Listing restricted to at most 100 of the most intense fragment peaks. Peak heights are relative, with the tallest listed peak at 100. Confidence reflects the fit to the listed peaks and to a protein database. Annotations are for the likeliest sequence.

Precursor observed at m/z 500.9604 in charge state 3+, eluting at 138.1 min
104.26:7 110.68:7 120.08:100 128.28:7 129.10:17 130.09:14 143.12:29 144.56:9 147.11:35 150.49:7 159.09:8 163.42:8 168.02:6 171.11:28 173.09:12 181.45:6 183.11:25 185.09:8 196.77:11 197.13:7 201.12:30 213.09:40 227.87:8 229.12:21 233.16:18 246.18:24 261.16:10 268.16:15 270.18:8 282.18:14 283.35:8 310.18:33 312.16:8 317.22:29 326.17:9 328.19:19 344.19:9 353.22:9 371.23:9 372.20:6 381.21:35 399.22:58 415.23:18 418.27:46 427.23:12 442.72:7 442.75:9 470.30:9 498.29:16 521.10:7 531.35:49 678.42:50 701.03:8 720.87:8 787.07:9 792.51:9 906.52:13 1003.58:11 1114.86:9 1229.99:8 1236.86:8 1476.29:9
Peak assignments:
imm F: 120.08
b4: 399.22
y6: 678.42
y5: 531.35
y4: 418.27
PD internal: 213.09
b4-H2O: 381.21
y1: 147.11
b3-H2O: 310.18
a2: 201.12
y3: 317.22
VA-CO internal: 143.12
VA internal: 171.11
y2: 246.18
b2: 229.12
b3: 328.19
LF-CO internal: 233.16
y1-H2O: 129.10
b5: 498.29
AVP internal: 268.16
y1-NH3: 130.09
y8: 906.52
TA internal: 173.09
y9: 1003.58
LF internal: 261.16
a5: 470.30
a4: 371.23
PDL internal: 326.17
VVA internal: 270.18
PD-CO internal: 185.09
VPD internal: 312.16
VP internal: 197.13
Leading candidate: EVVAVPDLFLTAVK
How sure: 0.99
Calculated monoisotopic mass: 1499.8599 Da | Explained intensity: 74% | Bond coverage: 11 of 13 | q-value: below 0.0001 | Protein match: Presequence protease, mitochondrial (pitrm1, A0A8C4IBN6) | Residues: 51-64 | Protein's organism: Dicentrarchus labrax | Precursor neutral mass: 1499.859 Da | Stretches of unproven order: E1-V2, D7-L8

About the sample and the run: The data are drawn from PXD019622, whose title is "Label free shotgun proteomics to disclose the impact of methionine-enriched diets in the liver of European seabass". Organism(s): Dicentrarchus labrax. Conditions of this sample: material: liver; time: 85 days of feeding. Digestion was done with trypsin. Data were collected on Q Exactive.